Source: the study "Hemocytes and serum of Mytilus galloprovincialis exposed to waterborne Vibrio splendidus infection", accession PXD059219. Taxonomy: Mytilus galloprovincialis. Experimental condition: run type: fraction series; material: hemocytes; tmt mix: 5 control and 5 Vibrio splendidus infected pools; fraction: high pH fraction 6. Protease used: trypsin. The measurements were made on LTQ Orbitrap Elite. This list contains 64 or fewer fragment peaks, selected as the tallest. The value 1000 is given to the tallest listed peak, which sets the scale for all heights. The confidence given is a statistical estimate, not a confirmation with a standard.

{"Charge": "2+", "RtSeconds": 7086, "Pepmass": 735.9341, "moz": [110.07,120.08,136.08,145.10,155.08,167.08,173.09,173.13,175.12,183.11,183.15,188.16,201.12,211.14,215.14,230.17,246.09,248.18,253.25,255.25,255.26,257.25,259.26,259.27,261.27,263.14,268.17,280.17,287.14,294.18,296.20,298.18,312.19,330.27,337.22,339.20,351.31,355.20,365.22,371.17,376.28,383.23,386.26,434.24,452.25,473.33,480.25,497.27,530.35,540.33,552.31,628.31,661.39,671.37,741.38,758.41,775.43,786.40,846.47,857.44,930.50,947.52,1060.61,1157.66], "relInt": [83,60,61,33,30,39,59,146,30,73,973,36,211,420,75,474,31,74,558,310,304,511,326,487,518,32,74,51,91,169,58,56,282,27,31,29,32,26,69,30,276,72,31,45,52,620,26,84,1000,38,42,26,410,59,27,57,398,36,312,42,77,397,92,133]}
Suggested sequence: ISIPITANMGPK(+229.16) (prob. 99%)
Modified residues: a TMT 6/10/11-plex tag on K12
Precursor mass error: +3.9 ppm
Bond coverage: 10 of 11
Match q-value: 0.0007
From protein: Apple domain-containing protein (MGAL_10B049696, A0A8B6CCQ6)
Protein positions: 230-241
Order taken from the database: I1-S2
Peak labels: y1 376.28 | y2 473.33 | y3 530.35 | y4 661.39 | y5 775.43 | y6 846.47 | y7 947.52 | y8 1060.61 | y9 1157.66 | b2 201.12 | y5-NH3 758.41 | y7-NH3 930.50 | b2-H2O 183.11 | b3-H2O 296.20 | a2 173.13 | internal-SIP-H2O 280.17 | internal-TAN 287.14 | internal-PIT-H2O 294.18 | internal-SIP 298.18 | internal-PIT 312.19 | internal-PITA 383.23 | internal-PITAN 497.27 | internal-PITANM 628.31 | intact tag 230.17